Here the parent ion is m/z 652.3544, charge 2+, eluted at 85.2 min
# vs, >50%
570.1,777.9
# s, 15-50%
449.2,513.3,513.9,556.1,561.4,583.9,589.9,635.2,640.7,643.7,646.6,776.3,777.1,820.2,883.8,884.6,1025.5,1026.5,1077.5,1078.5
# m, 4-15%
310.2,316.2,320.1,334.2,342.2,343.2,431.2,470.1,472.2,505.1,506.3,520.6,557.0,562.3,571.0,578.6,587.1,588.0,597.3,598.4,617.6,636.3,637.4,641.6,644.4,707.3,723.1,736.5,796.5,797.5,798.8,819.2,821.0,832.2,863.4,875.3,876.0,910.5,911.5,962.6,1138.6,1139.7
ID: LIDVRAQNDLF [99%]
Molecular formula: C58H94N16O18
Monoisotopic mass: 1302.6932 Da
Error: +0.8 ppm
Share of listed intensity explained: 24%
Bond coverage: 8 of 10
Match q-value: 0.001
Protein's organism: Homo sapiens
Stretches of unproven order: A6-Q7
Identified fragments:
- b10^2, 570.1
- b9^2, 513.3
- b9, 1025.5
- y9, 1077.5
- y9+i, 1078.5
- b7, 796.5
- b5, 597.3
- y6, 707.3
- b8, 910.5
- b10, 1138.6
- b3, 342.2
- y7, 863.4
- b8+i, 911.5
- y8, 962.6

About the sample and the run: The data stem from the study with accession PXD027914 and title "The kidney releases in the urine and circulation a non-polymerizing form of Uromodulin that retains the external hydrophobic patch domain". Derived from Homo sapiens. The sample: method: Orbitrap Fusion Lumos, chymotrypsin digest, CID. Protease for the digest: chymotrypsin. The fragments were produced by CID. Low-resolution MS/MS; allow 0.5 m/z on fragment masses.